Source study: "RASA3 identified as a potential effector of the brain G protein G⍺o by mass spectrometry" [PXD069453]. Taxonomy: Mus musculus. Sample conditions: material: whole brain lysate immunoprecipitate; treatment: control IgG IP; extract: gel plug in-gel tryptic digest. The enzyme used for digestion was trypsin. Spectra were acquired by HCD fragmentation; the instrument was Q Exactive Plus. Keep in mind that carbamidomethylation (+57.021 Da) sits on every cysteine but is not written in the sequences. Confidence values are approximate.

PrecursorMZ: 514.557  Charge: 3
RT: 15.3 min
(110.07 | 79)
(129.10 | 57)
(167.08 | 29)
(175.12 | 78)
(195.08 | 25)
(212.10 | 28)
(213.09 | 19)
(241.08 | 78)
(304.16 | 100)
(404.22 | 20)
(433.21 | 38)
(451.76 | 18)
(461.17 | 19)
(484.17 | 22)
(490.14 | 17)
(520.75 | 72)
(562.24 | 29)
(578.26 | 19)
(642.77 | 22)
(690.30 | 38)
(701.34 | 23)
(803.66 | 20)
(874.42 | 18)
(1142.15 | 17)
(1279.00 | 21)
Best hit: QEEDGRHQEEER
P(correct): 99%
Modified residues: none; Formula: C59H92N22O27; Calculated monoisotopic mass: 1540.6502 Da; Intensity explained: 61%; Cleavages seen: 7 of 11; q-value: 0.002; Protein: Afadin (Afdn, Q9QZQ1); Residues: 1628-1639
Fragment ions: 110.07 is H immonium, 175.12 is y1, 241.08 is b2-NH3, 304.16 is y2, 433.21 is y3, 484.17 is b4-H2O, 520.75 is y8 2+, 562.24 is y4, 578.26 is y9 2+, 690.30 is y5